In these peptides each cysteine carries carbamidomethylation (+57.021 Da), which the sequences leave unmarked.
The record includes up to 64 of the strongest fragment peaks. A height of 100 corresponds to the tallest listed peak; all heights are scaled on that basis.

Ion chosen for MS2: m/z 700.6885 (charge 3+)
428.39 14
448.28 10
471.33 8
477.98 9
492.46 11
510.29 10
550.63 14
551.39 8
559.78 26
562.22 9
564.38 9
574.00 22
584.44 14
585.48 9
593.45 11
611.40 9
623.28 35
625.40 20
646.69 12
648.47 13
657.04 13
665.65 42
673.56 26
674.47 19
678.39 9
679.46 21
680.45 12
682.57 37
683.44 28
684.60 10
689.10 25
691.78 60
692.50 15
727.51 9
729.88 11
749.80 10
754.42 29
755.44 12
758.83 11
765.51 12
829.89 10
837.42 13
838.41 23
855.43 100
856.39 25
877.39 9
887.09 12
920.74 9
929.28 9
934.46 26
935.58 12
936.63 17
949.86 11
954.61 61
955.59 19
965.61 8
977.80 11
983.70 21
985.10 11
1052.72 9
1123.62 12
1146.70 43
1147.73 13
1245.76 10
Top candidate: LAGQTLIDNGYVTEDYISK
Assignment confidence: 90%
Competing matches: none found
Elemental formula: C93H146N22O33
Intensity explained: 43%
Taxon: Bacillus subtilis
Neutral mass: 2099.044 Da
Assignments:
428.39 14 ?
448.28 10 ?
471.33 8 b5
477.98 9 y8^2
492.46 11 b10^2 or y4-H2O
510.29 10 y4
550.63 14 ?
551.39 8 ?
559.78 26 ?
562.22 9 ?
564.38 9 ?
574.00 22 b11^2
584.44 14 b6
585.48 9 ?
593.45 11 ?
611.40 9 ?
623.28 35 b12^2
625.40 20 y5
646.69 12 ?
648.47 13 ?
657.04 13 ?
665.65 42 ?
673.56 26 ?
674.47 19 ?
678.39 9 ?
679.46 21 b7-H2O
680.45 12 ?
682.57 37 ?
683.44 28 ?
684.60 10 ?
689.10 25 ?
691.78 60 ?
692.50 15 ?
727.51 9 ?
729.88 11 ?
749.80 10 ?
754.42 29 y6
755.44 12 y6 M+1
758.83 11 ?
765.51 12 ?
829.89 10 ?
837.42 13 ?
838.41 23 ?
855.43 100 y7
856.39 25 y7 M+1
877.39 9 ?
887.09 12 ?
920.74 9 ?
929.28 9 ?
934.46 26 ?
935.58 12 ?
936.63 17 ?
949.86 11 ?
954.61 61 y8
955.59 19 y8 M+1
965.61 8 b10-H2O
977.80 11 b18^2
983.70 21 b10
985.10 11 ?
1052.72 9 ?
1123.62 12 ?
1146.70 43 b11
1147.73 13 b11 M+1
1245.76 10 b12

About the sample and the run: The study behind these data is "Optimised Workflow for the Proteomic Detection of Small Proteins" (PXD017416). Source species: Bacillus subtilis subsp. subtilis str. 168. Sample details: strain: 168 trp+; material: cells; extract: trypsin digest; method: LTQ Orbitrap Elite, CID. Proteolysis was carried out with trypsin. Peptides were fragmented with CID. Low-resolution MS/MS; allow 0.5 m/z on fragment masses.